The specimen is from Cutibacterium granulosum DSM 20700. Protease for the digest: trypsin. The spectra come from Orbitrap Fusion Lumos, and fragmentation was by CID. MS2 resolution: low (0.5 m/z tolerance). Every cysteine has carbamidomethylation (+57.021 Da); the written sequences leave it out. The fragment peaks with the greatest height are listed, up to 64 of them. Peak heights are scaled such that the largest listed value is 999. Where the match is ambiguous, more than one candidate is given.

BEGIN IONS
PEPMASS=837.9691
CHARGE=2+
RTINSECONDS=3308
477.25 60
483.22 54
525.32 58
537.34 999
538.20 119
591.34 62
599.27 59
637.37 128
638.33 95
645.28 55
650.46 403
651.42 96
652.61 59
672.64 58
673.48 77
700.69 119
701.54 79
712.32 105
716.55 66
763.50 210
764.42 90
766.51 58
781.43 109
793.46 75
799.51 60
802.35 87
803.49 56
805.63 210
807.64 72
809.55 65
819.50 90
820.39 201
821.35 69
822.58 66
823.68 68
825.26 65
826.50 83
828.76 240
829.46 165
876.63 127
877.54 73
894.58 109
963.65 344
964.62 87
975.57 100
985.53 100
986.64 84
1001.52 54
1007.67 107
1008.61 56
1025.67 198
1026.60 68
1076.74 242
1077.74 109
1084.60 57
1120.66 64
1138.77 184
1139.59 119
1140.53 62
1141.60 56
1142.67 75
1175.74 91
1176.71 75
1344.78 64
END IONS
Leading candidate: AGQDGAVISLILPHQR
Assignment confidence: 0.99
Close rivals: none in contention
Mods: none
Formula: C73H123N23O22
Calculated mass: 1673.9213 Da
Error: +1.4 ppm
Explained intensity: 57%
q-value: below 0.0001
Neutral mass: 1673.924 Da
Order taken from the database: A1-A6, P13-R16
Explained peaks: {"483.22": "b6-NH3", "537.34": "y4", "538.20": "y4 13C", "599.27": "b7", "650.46": "y5", "651.42": "y5 13C", "712.32": "b8", "763.50": "y6", "764.42": "y6 13C", "781.43": "b9-H2O", "799.51": "b9", "876.63": "y7", "877.54": "y7 13C", "894.58": "b10-H2O", "963.65": "y8", "964.62": "y8 13C", "1007.67": "b11-H2O", "1025.67": "b11", "1026.60": "b11 13C", "1076.74": "y9", "1077.74": "y9 13C", "1120.66": "b12-H2O", "1138.77": "b12", "1139.59": "b12 13C", "1175.74": "y10", "1176.71": "y10 13C"}